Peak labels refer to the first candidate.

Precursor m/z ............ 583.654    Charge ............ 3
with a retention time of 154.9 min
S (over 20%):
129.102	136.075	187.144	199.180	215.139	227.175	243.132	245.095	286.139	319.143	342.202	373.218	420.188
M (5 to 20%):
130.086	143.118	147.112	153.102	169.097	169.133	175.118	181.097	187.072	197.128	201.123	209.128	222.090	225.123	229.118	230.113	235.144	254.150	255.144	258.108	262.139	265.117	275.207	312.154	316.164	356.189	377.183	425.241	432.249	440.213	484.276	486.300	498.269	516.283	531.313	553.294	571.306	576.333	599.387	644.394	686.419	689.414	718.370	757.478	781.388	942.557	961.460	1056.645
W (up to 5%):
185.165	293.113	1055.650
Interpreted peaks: y1 = 175.12 | y3 = 373.22 | y4 = 486.30 | y5 = 599.39 | y6 = 686.42 | b2 = 243.13 | b5 = 571.31 | y3-NH3 = 356.19 | y4-NH3++ = 235.14 | b2-H2O = 225.12 | b4-H2O = 440.21 | b5-H2O = 553.29 | a2 = 215.14 | Y immonium = 136.08
Plausible peptides:
* ELTNLYSELSLIPTR [confident]
Mods: none
Molecular formula: C78H129N19O26
Matched intensity: 25%
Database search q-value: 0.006
Protein match: Glycerophosphocholine phosphodiesterase GDE1 (GDE1, Q02979)
Position in protein: 286-300
Protein's organism: Saccharomyces cerevisiae
Neutral mass: 1747.940 Da

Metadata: The sample was prepared from Saccharomyces cerevisiae. The proteins were cleaved with trypsin. Instrument for these spectra: Q Exactive.